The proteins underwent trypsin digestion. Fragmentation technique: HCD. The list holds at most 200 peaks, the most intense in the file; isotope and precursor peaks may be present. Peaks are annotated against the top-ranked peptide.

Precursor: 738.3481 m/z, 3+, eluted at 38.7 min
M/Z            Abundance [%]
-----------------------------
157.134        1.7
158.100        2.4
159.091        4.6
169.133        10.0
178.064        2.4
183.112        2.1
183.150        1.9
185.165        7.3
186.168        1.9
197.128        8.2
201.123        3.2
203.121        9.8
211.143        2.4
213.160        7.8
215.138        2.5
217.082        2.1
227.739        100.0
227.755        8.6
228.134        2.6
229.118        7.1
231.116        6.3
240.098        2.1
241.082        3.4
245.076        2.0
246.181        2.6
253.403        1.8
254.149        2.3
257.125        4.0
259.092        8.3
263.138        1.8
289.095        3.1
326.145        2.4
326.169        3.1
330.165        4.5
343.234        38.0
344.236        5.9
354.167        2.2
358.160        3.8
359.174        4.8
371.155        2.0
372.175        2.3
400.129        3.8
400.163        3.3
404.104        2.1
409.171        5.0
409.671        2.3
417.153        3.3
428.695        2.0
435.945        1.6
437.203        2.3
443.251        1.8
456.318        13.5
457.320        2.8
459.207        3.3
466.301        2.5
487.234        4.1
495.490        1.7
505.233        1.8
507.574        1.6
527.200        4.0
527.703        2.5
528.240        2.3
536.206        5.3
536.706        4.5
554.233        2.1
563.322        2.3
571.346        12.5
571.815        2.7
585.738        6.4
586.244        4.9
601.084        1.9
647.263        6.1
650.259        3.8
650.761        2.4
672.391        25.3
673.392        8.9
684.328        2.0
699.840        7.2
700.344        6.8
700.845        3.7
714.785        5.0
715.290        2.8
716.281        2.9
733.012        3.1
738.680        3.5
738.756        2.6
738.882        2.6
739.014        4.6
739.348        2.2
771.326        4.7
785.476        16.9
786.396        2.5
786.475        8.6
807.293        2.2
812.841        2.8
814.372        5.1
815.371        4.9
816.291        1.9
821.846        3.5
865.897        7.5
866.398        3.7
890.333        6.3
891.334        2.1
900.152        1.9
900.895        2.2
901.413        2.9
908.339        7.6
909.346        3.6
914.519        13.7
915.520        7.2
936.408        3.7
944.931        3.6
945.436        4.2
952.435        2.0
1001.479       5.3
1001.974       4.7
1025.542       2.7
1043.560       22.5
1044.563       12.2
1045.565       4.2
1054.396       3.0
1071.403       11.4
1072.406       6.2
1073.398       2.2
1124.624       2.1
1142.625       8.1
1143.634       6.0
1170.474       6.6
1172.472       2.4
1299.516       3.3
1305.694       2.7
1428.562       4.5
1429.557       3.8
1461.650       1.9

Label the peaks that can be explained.
343.234  y3
672.391  y6
1043.560  y9
785.476  y7
914.519  y8
456.318  y4
571.346  y5
1044.563  y9 M+1
1071.403  b8
203.121  a2
673.392  y6 M+1
786.475  y7 M+1
1142.625  y10
908.339  b7
915.520  y8 M+1
1170.474  b9
231.116  b2
890.333  b7-H2O
1072.406  b8 M+1
647.263  b5
1143.634  y10 M+1
344.236  y3 M+1
359.174  b3
330.165  internal ITD
1428.562  b11
1045.565  y9 M+2
487.234  b4
358.160  internal VEE
1429.557  b11 M+1
909.346  b7 M+1
1299.516  b10
459.207  internal EITD
417.153  internal QQC(+57.02)
326.169  internal DLP
457.320  y4 M+1
571.815  y10++
1025.542  y9-H2O
1305.694  y11
246.181  y2
372.175  internal EEI
807.293  b6
354.167  internal EEI-H2O
891.334  b7-H2O M+1
1124.624  y10-H2O
443.251  internal ITDL

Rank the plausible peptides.
MVQQC(+57.02)C(+57.02)TYVEEITDLPVK
ID confidence: 99%

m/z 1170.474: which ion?
At m/z 1170.474: b9, corresponding to the first 9 residues (MVQQCCTYV), charge 1+.